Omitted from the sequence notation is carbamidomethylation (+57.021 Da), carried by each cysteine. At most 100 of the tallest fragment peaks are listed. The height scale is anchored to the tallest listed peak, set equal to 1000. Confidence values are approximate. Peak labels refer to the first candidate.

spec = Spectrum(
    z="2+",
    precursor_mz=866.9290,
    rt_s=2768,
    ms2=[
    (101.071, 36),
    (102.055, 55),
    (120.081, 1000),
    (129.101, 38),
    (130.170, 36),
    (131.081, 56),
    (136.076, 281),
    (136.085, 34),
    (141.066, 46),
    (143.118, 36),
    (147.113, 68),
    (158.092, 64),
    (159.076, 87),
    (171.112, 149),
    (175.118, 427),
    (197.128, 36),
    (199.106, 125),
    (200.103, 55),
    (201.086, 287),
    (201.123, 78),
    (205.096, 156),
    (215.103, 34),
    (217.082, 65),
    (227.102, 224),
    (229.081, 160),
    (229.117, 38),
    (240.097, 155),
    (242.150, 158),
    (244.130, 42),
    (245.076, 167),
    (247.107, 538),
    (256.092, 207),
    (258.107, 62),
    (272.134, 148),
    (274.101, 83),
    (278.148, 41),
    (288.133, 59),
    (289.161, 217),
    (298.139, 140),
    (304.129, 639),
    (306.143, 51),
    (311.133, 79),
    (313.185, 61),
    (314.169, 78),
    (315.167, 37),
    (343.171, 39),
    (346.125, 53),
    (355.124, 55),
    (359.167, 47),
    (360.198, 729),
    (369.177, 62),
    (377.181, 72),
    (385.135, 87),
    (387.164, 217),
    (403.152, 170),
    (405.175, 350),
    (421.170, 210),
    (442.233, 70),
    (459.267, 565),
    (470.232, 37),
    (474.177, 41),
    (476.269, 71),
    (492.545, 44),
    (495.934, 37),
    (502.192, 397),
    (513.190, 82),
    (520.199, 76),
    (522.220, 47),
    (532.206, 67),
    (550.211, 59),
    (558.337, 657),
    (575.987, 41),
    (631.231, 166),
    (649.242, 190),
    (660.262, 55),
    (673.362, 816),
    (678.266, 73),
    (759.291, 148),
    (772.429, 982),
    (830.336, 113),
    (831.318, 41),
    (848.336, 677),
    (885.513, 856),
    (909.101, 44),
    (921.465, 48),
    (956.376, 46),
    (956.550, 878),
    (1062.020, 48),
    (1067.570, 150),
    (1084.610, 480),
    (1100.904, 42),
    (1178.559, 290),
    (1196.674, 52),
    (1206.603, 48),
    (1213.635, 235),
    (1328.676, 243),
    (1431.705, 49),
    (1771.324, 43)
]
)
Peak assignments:
175.12 y1+
289.16 y2+
360.20 y3+
459.27 y4+
558.34 y5+
673.36 y6+
772.43 y7+
885.51 y8+
956.55 y9+
1084.61 y10+
1328.68 y12+
247.11 b2+
304.13 b3+
405.18 b4+
520.20 b5+
649.24 b6+
848.34 b8+
158.09 y1-NH3+
272.13 y2-NH3+
343.17 y3-NH3+
387.16 b4-H2O+
502.19 b5-H2O+
631.23 b6-H2O+
759.29 b7-H2O+
830.34 b8-H2O+
831.32 b8-NH3+
377.18 a4+
131.08 internal GT-CO
141.07 internal GT-H2O
143.12 internal VA-CO
159.08 internal GT
171.11 internal VA
200.10 internal QA
205.10 internal FG
215.10 internal VD
217.08 internal TD
240.10 internal EQ-H2O
245.08 internal DE
256.09 internal GTD-H2O
258.11 internal EQ
274.10 internal GTD
288.13 internal FGT-H2O
306.14 internal FGT
313.19 internal QAI
314.17 internal VDV
346.13 internal TDE
421.17 internal FGTD
101.07 Imm-Q
102.06 Imm-E
120.08 Imm-F
Sequence: (+42.01)-GFGTDEQAIVDVVANR
ID confidence: 99%
Modifications: acetylation on the N-terminus; Elemental formula: C74H117N21O27; Error: +0.4 ppm; Explained intensity: 77%; Cleavages seen: 14 of 15; Taxon: Homo sapiens; Observed mass: 1731.843 Da; Stretches of unproven order: G1-F2

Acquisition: Sample organism: Homo sapiens. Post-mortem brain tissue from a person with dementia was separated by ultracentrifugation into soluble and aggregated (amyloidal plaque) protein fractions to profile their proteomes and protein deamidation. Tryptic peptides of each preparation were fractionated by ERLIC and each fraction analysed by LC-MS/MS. Sample conditions: run type: fraction series; material: post-mortem brain tissue; clinical group: dementia; fraction: ERLIC fraction 14. Digestion of the proteins employed trypsin. Precursor fragmentation: HCD.